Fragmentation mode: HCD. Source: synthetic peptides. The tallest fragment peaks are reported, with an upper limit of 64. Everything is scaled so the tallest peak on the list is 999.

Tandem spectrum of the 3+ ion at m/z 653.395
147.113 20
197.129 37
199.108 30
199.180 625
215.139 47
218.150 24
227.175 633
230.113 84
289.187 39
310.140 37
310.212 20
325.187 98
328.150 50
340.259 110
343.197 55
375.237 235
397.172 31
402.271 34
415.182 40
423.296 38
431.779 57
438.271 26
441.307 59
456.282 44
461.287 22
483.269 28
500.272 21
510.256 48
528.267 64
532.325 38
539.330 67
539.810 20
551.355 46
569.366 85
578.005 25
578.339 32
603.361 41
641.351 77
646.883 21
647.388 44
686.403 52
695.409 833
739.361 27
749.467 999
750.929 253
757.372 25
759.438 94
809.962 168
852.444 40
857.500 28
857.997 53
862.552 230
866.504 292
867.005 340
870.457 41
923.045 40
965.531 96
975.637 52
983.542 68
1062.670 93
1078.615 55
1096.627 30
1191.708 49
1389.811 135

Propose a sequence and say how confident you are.
1. LLLTQPTESIIPIHLAAK - 0.99

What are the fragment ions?
749.467 y7
695.409 y13++
227.175 b2
199.180 a2
867.005 y16++ iso1
866.504 y16++
750.929 y14-NH3++
375.237 y7++
862.552 y8
809.962 y15++
1389.811 y13
340.259 b3
325.187 int(LTQ-H2O)
965.531 b9-H2O
759.438 y14++
1062.670 y10
569.366 b5
230.113 int(TQ)
641.351 int(PTESII)
983.542 b9
539.330 y5
528.267 int(PTESI)
441.307 b4
431.779 y8++
343.197 int(LTQ)
1078.615 b10-H2O
857.997 y16-NH3++
686.403 y13-H2O++
975.637 y9
328.150 int(PTE)
1191.708 y11
215.139 int(LT)
551.355 b5-H2O
647.388 precursor-H2O+++
456.282 int(LLTQ)
603.361 int(PIHLAA)
415.182 int(PTES)
923.045 y17++
289.187 y3
532.325 int(PIHLA)
423.296 b4-H2O
197.129 int(LT-H2O)
310.140 int(PTE-H2O)
402.271 y4
578.339 y16+++ iso1
199.108 int(PT)
1096.627 b10
857.500 y16-H2O++
578.005 y16+++
218.150 y2
461.287 int(IPIH)
646.883 y12++
147.113 y1